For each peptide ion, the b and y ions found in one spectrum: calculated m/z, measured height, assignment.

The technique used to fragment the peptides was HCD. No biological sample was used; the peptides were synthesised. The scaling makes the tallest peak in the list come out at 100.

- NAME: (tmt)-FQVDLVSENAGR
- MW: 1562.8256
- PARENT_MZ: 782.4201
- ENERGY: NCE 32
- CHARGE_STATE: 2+
Product m/z           I       label
===================================
   1389.721          11         b11
   1332.700           4         b10
   1261.663           8          b9
   1187.601          36         y11
   1147.620          14          b8
   1059.543          28         y10
   1018.577          10          b7
    960.474          33          y9
    931.545          39          b6
    845.448          93          y8
    832.477          41          b5
    732.363          15          y7
    719.393         100          b4
    633.295          21          y6
    604.366          23          b3
    546.263           5          y5
    505.297          46          b2
    417.220          35          y4
    377.239          46          b1
    303.178           7          y3
    232.140           5          y2
    175.119          22          y1
//

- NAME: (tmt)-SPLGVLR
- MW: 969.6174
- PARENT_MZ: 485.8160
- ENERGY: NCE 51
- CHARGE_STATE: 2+
Product m/z           I       label
===================================
    683.429           2          b5
    654.430          13          y6
    584.361          71          b4
    557.377           8          y5
    527.339          39          b3
    444.293           8          y4
    414.255           6          b2
    387.271           3          y3
    317.202          91          b1
    288.203          14          y2
    175.119         100          y1
//

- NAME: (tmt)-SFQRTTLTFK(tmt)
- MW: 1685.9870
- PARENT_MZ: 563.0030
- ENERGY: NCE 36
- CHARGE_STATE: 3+
Product m/z           I       label
===================================
   1311.726           4          b9
   1164.657           4          b8
   1063.610           3          b7
    950.526           2          b6
    939.571          25          y6
    838.524          25          y5
    748.430           5          b4
    737.476          37          y4
    685.903          15        y9++
    656.367           9        b9++
    624.392         100          y3
    612.369           6        y8++
    592.329          32          b3
    582.832          13        b8++
    548.340          79        y7++
    532.309           8        b7++
    523.344          72          y2
    475.766           9        b6++
    464.271          28          b2
    425.243           8        b5++
    376.276          63          y1
    374.719          27        b4++
    317.202          18          b1
    312.700           2        y3++
    262.176           5        y2++
//

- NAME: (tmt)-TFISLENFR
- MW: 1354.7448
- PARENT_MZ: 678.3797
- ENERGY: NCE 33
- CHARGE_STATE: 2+
Product m/z           I       label
===================================
   1181.640          25          b8
   1034.572          56          b7
   1025.542          75          y8
    920.529         100          b6
    878.473          32          y7
    791.486          49          b5
    765.389          61          y6
    591.370          61          b3
    565.273          10          y4
    478.286          64          b2
    436.230          86          y3
    331.218          79          b1
    322.187          15          y2
    175.119          80          y1
//

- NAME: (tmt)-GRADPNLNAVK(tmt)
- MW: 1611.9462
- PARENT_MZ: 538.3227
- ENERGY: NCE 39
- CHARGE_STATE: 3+
Product m/z           I       label
===================================
    984.604           6          y7
    660.424           3          y4
    629.357           3          b4
    569.812           2        b9++
    546.381           4          y3
    534.293           4        b8++
    477.272           1        b7++
    475.344           5          y2
    420.730           4        b6++
    376.276          10          y1
    315.182         100        b4++
    222.150           2        b2++
//

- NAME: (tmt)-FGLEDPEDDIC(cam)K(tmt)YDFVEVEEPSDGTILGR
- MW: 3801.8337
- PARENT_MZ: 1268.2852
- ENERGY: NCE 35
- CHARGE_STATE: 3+
Product m/z           I       label
===================================
   1925.913           3         y17
   1814.868           2       b28++
   1762.849           5         y16
   1713.808           1       y28++
   1647.822          14         y15
   1594.239           3       b23++
   1520.678           2         b11
   1506.721          15       y24++
   1500.754           6         y14
   1444.683           5       b20++
   1401.686           9         y13
   1393.673           2       y22++
   1380.162           4       b19++
   1360.647           2         b10
   1336.160           5       y21++
   1315.641           4       b18++
   1278.646           5       y20++
   1272.643          10         y12
   1266.106           9       b17++
   1247.563          13          b9
   1222.104           2       y19++
   1201.585           7       b16++
   1173.575          10         y11
   1152.051           5       b15++
   1142.089           1       y18++
   1132.536          11          b8
   1078.517          22       b14++
   1044.532          12         y10
   1021.003           3       b13++
   1017.509           4          b7
    939.471           6       b12++
    915.489          36          y9
    888.466           1          b6
    818.437           1          y8
    791.414         100          b5
    731.405           3          y7
    676.387          15          b4
    616.378          76          y6
    559.356           2          y5
    547.344          10          b3
    458.309           1          y4
    434.260          10          b2
    377.239          11          b1
    345.224           4          y3
    232.140           4          y2
    175.119           6          y1
//

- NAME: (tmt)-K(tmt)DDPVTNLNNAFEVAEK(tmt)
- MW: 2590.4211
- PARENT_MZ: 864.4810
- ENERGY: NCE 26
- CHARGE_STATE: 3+
Product m/z           I       label
===================================
   1774.954           5         y14
   1578.833           1         y12
   1477.785           1         y11
   1455.821           2          b9
   1363.742           1         y10
   1341.778           3          b8
   1250.658           8          y9
   1228.694           2          b7
   1136.615           8          y8
   1114.651           2          b6
   1108.584           3       b16++
   1044.062           5       b15++
   1022.572          11          y7
   1013.603           5          b5
   1008.544          15       b14++
    959.010          28       b13++
    951.535          30          y6
    945.494           2       y15++
    894.488          20       b12++
    887.980           1       y14++
    820.954          60       b11++
    817.482          16          b3
    804.466          29          y5
    789.920           1       y12++
    785.435          38       b10++
    728.414          29        b9++
    702.455           4          b2
    675.424          29          y4
    671.393          30        b8++
    614.851          28        b7++
    587.428           1          b1
    576.355          44          y3
    557.829           8        b6++
    507.305          12        b5++
    505.318          19          y2
    457.771           2        b4++
    409.245         100        b3++
    376.276          16          y1
    351.731          14        b2++
//

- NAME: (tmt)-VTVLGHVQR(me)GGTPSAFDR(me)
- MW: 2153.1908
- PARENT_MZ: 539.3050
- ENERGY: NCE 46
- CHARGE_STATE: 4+
Product m/z           I       label
===================================
    921.442           9          y9
    864.421           3          y8
    836.519           2          b6
    813.429           3       y15++
    756.887           4       y14++
    728.376           2       y13++
    706.352          18          y6
    699.460          32          b5
    674.407           2       b11++
    659.847           7       y12++
    642.439          19          b4
    610.313          17       y11++
    609.299          21          y5
    532.327           3        b8++
    529.355          59          b3
    522.267          14          y4
    468.297           2        b7++
    451.230           9          y3
    430.286         100          b2
    418.763           8        b6++
    329.239          47          b1
    304.162           7          y2
    226.119           5        y3++
    189.135          81          y1
//

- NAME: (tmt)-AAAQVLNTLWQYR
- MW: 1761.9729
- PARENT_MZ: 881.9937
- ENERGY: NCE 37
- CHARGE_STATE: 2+
Product m/z           I       label
===================================
   1588.869           6         b12
   1462.780          20         y12
   1425.805           2         b11
   1391.743          17         y11
   1320.706          14         y10
   1297.747           3         b10
   1192.647          16          y9
   1111.667          11          b9
   1093.579          26          y8
    998.583          18          b8
    980.495          17          y7
    897.536          17          b7
    866.452          10          y6
    783.493          32          b6
    765.404          10          y5
    670.409          69          b5
    652.320          16          y4
    571.340          99          b4
    466.241          15          y3
    443.282          64          b3
    372.244          91          b2
    338.182          17          y2
    301.207         100          b1
    175.119          57          y1
//

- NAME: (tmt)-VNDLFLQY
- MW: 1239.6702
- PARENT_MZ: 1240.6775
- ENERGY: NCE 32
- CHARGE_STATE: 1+
Product m/z           I       label
===================================
   1059.604          19          b7
    931.545          37          b6
    818.461          75          b5
    671.393          55          b4
    558.308         100          b3
    443.282           8          b2
    329.239          12          b1
//

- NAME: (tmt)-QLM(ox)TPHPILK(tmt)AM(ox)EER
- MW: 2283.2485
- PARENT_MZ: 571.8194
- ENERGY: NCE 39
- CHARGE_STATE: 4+
Product m/z           I       label
===================================
    953.508           4          b6
    783.437           8       y11++
    734.911           4       y10++
    719.396          58          b4
    666.381         100        y9++
    651.277           4          y5
    638.868           4        b9++
    618.348          54          b3
    617.855          12        y8++
    582.326           8        b8++
    569.013           8      b11+++
    561.313          23        y7++
    545.334          12      b10+++
    477.257          27        b6++
    471.313          65          b2
    444.590          12       y9+++
    433.204           8          y3
    358.229          46          b1
    304.162          69          y2
    175.119          65          y1
//

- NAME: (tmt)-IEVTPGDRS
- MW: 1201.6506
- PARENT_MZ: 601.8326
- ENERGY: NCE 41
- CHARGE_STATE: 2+
Product m/z           I       label
===================================
    941.514          32          b7
    860.411          34          y8
    826.487          10          b6
    731.368          34          y7
    672.413          74          b4
    632.300          12          y6
    571.365          72          b3
    549.311           8        b8++
    531.252          33          y5
    472.297         100          b2
    343.254          35          b1
    262.151          77          y2
//

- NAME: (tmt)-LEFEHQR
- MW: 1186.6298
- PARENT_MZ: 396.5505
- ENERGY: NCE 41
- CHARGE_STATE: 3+
Product m/z           I       label
===================================
    619.365          11          b3
    569.279           8          y4
    472.297         100          b2
    440.236          28          y3
    343.254          85          b1
    303.178          29          y2
    220.622          14        y3++
    175.119          45          y1
//